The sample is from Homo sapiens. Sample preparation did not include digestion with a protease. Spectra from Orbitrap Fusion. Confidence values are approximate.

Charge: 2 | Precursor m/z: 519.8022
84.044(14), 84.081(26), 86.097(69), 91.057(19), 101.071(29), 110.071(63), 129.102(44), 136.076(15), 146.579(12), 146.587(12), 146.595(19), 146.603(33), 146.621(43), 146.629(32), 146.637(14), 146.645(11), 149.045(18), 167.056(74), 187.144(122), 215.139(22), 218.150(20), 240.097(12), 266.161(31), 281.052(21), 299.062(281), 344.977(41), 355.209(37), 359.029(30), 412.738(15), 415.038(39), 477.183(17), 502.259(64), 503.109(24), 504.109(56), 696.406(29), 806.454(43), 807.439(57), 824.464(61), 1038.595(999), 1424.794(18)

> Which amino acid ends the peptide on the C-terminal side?
Alanine (A)

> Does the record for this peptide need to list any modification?
No, none to report.

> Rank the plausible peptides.
TLQELVHKA, 99%

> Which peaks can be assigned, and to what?
  84.044 Imm-E-H2O
  84.081 Imm-K-NH3
  86.097 Imm-L/I
  101.071 Imm-Q
  110.071 Imm-H
  187.144 a2
  215.139 b2
  218.150 y2
  355.209 y3
  412.738 y7++
  696.406 y6
  806.454 y7-H2O
  807.439 y7-NH3
  824.464 y7
  1038.595 precursor

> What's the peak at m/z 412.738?
At m/z 412.738 the ion is y7++, which denotes the last 7 residues (QELVHKA), charge 2+.